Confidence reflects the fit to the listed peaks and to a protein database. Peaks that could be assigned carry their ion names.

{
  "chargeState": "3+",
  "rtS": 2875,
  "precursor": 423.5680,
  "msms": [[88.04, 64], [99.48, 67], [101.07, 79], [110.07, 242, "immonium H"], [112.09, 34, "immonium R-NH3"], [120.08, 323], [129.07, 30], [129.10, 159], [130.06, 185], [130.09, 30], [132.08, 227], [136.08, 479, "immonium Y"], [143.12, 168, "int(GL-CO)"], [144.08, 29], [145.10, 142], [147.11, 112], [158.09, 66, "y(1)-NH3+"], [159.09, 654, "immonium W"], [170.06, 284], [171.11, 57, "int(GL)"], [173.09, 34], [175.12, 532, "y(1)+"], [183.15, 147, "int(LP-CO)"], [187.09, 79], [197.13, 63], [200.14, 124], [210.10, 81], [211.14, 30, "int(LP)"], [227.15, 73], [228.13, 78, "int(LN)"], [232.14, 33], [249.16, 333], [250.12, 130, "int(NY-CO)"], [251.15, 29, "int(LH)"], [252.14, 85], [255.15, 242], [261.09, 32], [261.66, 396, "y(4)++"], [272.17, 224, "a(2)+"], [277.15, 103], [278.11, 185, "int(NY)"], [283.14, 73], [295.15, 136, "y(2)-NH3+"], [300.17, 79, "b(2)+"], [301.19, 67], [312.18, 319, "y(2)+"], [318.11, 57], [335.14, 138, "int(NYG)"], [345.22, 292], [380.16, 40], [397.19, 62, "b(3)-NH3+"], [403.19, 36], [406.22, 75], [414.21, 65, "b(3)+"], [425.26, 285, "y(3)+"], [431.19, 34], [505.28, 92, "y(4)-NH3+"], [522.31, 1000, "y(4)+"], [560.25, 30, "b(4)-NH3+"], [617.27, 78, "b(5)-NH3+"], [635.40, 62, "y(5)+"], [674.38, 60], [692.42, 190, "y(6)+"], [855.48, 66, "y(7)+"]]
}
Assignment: WLNYGLPLHR - confident
Modified residues: none
Calculated monoisotopic mass: 1267.6826 Da
Mass error: -0.3 ppm
Share of listed intensity explained: 62%
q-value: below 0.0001
Organism: Phaeodactylum tricornutum
Neutral mass: 1267.682 Da

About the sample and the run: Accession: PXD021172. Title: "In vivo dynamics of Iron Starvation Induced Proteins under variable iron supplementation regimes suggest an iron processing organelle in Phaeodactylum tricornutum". Material from Phaeodactylum tricornutum was analysed. Conditions of this sample: material: cells. The proteins underwent trypsin digestion. Note that the instrument was Q Exactive Plus.